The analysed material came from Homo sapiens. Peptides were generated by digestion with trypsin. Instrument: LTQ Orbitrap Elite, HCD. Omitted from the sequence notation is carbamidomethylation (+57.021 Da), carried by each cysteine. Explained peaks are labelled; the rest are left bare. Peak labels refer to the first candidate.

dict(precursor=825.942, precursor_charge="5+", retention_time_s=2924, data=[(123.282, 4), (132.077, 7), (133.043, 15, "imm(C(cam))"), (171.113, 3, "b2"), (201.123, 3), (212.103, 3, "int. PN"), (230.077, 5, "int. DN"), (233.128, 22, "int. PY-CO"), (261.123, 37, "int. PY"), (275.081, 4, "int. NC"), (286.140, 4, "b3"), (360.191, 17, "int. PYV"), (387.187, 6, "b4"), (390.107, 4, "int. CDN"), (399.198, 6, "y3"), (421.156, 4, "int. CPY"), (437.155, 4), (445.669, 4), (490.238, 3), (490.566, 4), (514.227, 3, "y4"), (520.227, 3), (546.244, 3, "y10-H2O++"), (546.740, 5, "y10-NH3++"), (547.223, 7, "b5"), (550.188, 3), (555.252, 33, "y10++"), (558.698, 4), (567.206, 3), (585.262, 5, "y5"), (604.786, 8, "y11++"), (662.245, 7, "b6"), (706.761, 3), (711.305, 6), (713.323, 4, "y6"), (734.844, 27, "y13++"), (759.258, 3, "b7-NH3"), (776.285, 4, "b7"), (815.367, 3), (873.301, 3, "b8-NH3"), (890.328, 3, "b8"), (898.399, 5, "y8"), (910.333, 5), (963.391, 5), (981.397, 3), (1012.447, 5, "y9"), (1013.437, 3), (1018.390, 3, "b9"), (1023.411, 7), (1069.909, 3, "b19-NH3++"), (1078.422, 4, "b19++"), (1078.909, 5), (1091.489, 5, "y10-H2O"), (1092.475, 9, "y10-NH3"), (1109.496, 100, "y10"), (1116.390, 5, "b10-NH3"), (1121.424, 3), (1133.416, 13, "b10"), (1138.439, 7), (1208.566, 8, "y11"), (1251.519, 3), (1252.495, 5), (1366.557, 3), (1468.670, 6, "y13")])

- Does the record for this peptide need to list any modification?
  The answer is no.

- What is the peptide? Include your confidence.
  IGDTCDNNQDIDEDGHQNNLDNCPYVPNANQADHDK (very high, 99%)

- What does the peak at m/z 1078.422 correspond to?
  Ion b19++ is the peak at m/z 1078.422: the first 19 residues (IGDTCDNNQDIDEDGHQNN), charge 2+.

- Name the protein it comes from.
  Thrombospondin-1 (THBS1, P07996), residues 852 to 887.